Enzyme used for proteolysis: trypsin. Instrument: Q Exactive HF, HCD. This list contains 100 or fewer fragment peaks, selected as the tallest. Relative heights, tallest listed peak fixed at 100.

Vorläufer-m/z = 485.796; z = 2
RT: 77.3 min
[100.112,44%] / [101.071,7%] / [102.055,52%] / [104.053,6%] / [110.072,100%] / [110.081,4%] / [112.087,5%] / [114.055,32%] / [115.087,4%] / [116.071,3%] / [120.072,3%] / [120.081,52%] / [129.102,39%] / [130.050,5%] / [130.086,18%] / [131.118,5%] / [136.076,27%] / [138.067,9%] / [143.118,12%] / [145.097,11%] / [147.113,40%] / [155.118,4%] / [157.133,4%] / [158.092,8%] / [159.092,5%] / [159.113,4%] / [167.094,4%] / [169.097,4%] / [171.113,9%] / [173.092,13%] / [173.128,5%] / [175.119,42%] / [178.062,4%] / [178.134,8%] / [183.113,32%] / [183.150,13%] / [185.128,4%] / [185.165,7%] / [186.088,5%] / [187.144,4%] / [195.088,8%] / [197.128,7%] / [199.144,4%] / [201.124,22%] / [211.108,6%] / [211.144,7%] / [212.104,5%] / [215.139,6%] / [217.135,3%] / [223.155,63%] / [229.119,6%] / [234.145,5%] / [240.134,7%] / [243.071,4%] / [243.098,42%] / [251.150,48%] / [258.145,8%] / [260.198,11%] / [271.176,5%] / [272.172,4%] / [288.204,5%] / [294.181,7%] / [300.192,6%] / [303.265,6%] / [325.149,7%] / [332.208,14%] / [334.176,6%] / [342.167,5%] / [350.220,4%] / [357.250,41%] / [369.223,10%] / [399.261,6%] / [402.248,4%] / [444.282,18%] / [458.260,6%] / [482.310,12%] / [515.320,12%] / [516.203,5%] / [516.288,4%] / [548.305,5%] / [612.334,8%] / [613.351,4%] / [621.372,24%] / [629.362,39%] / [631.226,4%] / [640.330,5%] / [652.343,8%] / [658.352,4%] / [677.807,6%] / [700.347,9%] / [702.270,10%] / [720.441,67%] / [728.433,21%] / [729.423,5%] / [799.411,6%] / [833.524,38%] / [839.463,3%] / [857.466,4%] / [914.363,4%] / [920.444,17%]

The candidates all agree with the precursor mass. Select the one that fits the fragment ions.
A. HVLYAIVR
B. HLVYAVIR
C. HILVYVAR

B = HLVYAVIR. b and y ions with a match: 4 for A, 7 for B and 4 for C.

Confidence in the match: confident, 98%
Fragment matches:
110.072  imm H
112.087  imm R-NH3
136.076  imm Y
158.092  y1-NH3
175.119  y1
223.155  a2
251.150  b2
271.176  y2-NH3
288.204  y2
332.208  b3-H2O
334.176  internal VYA
350.220  b3
621.372  y5
720.441  y6
833.524  y7